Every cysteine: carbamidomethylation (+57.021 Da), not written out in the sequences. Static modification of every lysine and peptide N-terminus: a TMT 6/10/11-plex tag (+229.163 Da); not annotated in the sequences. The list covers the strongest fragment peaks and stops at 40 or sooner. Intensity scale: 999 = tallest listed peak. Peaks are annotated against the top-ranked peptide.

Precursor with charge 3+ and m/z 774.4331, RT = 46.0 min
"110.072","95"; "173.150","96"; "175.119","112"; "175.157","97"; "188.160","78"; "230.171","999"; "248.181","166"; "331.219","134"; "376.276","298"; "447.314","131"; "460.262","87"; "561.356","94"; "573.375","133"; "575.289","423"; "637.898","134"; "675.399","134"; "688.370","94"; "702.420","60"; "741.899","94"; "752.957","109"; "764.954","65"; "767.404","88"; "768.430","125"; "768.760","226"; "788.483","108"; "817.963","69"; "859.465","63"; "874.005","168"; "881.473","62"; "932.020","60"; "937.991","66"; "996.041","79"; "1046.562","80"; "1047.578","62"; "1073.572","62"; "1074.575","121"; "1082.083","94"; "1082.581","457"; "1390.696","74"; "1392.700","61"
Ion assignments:
376.276: y1 +K
447.314: y2 +A
561.356: y3 +N
675.399: y4 +N
788.483: y5 +L
573.375: y6^2 +K
637.898: y7^2 +E
702.420: y8^2 +E
874.005: y11^2 +LTE
996.041: y13^2 +ED
331.219: b1 +T
460.262: b2 +E
575.289: b3 +D
688.370: b4 +L
767.404: b9^2
937.991: b12^2 +LNN
768.430: precursor-18^3
768.760: precursor-17^3
230.171: cleaved tag
Best match: TEDLTEEEKLNNAK
Match probability: 0.99
PTMs: only the fixed ones
Formula: C91[13C]12H172N21[15N]3O35
Mass error: +1.9 ppm
Matched intensity: 62%
Protein: Lymphocyte cytosolic protein 1 (L-plastin) (LCP1, A0A669DPK6)
Position in protein: 576-589
Organism: Oreochromis niloticus
Observed mass: 2320.277 Da
Residues whose order the peaks leave open: T5-E6

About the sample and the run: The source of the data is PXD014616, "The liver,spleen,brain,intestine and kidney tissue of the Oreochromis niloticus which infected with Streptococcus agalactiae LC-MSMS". Origin (species): Oreochromis niloticus niloticus. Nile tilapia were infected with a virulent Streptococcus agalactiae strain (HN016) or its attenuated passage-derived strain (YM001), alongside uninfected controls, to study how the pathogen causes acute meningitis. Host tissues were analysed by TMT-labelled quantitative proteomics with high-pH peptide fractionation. The sample: fraction: 5. Proteolysis: trypsin. The measurements used Q Exactive as the mass spectrometer and HCD for fragmentation.